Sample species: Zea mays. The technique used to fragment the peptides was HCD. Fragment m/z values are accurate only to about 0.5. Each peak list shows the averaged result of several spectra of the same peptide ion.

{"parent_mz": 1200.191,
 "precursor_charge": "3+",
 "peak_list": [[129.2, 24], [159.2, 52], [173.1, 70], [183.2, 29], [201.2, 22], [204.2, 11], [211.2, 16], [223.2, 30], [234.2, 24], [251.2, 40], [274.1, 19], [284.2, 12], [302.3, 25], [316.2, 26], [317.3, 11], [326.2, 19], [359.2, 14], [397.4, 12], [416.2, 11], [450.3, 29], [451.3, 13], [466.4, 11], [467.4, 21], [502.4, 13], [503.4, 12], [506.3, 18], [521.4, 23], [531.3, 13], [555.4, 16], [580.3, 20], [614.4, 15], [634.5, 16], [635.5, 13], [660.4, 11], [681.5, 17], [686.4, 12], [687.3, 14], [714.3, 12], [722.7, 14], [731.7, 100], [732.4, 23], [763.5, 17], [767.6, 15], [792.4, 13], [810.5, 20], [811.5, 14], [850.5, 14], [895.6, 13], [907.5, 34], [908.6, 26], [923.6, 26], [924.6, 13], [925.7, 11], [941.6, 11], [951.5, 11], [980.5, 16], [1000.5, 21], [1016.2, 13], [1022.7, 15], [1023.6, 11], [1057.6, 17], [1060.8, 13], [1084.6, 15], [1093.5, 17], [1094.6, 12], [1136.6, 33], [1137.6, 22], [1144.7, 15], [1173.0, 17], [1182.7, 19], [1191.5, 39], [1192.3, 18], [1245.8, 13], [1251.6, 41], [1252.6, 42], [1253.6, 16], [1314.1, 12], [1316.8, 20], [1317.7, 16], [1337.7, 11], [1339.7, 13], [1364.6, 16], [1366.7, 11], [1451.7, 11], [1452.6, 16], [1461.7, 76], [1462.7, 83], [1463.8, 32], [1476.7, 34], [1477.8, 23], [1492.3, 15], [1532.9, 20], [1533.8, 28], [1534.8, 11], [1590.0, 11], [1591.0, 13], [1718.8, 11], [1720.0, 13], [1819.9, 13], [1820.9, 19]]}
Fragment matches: 731.7 = y14++, 1462.7 = y14+ M+1, 1461.7 = y14+, 173.1 = a2+, 159.2 = imm(W), 1251.6 = y12+, 1476.7 = b13-NH3+, 907.5 = y9+, 1136.6 = y11+, 450.3 = y4+, 183.2 = b2-H2O+, 316.2 = b3+, 129.2 = y1-H2O+, 234.2 = y2+, 521.4 = y5+, 1477.8 = b13-NH3+ M+1, 1137.6 = y11+ M+1, 201.2 = b2+, 1532.9 = y15+, 763.5 = y7+, 1364.6 = y13+, 634.5 = y6+, 1022.7 = y10+, 1492.3 = y28++, 850.5 = y8+, 502.4 = b4+, 1339.7 = b11+, 714.3 = b6-NH3+, 1337.7 = b24-H2O++, 1023.6 = y10+ M+1
Call: SIDWNDELNDHPGTN(deam)EDIAPIDNDGSELASESK, about even or SIDWN(deam)DELNDHPGTNEDIAPIDNDGSELASESK, less likely or SIDWNDELNDHPGTNEDIAPIDN(deam)DGSELASESK, less likely or SIDWNDELN(deam)DHPGTNEDIAPIDNDGSELASESK, less likely